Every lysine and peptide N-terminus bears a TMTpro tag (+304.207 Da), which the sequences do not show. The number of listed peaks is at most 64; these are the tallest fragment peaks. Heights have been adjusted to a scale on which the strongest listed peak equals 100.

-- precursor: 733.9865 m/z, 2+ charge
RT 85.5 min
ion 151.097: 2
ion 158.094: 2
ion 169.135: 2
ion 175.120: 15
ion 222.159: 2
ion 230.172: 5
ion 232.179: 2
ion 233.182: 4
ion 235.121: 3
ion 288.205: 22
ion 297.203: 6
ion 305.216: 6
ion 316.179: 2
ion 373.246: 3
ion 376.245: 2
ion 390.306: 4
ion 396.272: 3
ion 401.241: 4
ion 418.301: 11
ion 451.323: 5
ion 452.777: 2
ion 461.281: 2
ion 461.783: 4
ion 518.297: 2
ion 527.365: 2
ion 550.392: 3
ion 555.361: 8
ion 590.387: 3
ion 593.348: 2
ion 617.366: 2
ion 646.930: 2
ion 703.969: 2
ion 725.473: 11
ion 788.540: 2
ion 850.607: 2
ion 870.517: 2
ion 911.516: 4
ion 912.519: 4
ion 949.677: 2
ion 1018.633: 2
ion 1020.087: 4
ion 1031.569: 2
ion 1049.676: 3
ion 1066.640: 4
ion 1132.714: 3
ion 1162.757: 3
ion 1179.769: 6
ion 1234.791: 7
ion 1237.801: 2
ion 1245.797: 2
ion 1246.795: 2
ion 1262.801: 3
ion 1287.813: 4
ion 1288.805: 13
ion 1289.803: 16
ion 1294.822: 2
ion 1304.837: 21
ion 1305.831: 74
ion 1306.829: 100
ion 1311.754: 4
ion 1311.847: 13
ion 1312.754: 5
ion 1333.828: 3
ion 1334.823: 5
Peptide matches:
* LKVTELR: 80%
* IKVTELR: 10%
The sequence fits with Ile and with Leu.
Precursor neutral mass: 1465.958 Da
Annotated peaks, taking the likeliest candidate: y(1)-17 at 158.094, y(1) at 175.120, y(2) at 288.205, intact tag at 305.216, a(1) at 390.306, b(1) at 418.301, y(4) at 518.297, b(5)^2+ at 590.387, y(5) at 617.366, b(6)^2+ at 646.930, parent-17^2+ at 725.473, b(2) at 850.607, b(3) at 949.677, y(6) at 1049.676, b(5) at 1179.769

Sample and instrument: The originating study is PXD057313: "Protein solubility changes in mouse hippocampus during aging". The origin of the sample is Mus musculus. The sample: run type: fraction series; material: hippocampus; fraction: 14. Peptides were generated by digestion with trypsin. Instrument used: Orbitrap Exploris 480. Fragmentation used: HCD.